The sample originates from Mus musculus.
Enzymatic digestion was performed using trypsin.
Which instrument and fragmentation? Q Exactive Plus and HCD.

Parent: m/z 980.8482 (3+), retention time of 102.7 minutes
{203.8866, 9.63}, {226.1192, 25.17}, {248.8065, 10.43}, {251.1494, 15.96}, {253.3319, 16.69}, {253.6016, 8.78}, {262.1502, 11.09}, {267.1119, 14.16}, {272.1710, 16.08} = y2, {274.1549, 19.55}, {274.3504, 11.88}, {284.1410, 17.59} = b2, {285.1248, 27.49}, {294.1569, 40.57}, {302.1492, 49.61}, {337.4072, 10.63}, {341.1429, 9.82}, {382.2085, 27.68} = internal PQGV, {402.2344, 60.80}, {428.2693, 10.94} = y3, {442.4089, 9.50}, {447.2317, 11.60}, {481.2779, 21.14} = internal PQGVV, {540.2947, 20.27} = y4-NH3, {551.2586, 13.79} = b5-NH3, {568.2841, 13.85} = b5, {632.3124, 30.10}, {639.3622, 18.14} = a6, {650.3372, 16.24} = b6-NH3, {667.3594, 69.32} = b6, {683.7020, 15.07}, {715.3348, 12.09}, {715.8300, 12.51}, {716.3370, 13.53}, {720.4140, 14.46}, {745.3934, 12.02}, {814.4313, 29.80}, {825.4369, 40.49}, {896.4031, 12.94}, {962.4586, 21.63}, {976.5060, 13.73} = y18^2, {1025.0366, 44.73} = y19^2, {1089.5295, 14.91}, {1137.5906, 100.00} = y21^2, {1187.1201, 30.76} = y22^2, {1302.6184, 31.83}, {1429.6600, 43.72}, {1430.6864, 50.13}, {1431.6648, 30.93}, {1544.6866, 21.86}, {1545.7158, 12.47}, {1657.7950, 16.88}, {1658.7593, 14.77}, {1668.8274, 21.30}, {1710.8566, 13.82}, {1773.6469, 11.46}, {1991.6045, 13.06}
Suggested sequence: WPQGVVPQPPPSTPATTEITTTPERPR
Match confidence: highly likely
Error: +2.9 ppm
Bond coverage: 7 of 26
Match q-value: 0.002
Source protein: Multifunctional protein CAD (Cad, B2RQC6)
Taxon: Mus musculus
Observed mass: 2939.523 Da
Residues whose order the peaks leave open: W1-P2, Q3-V5, P7-Q8, P10-E24, P26-R27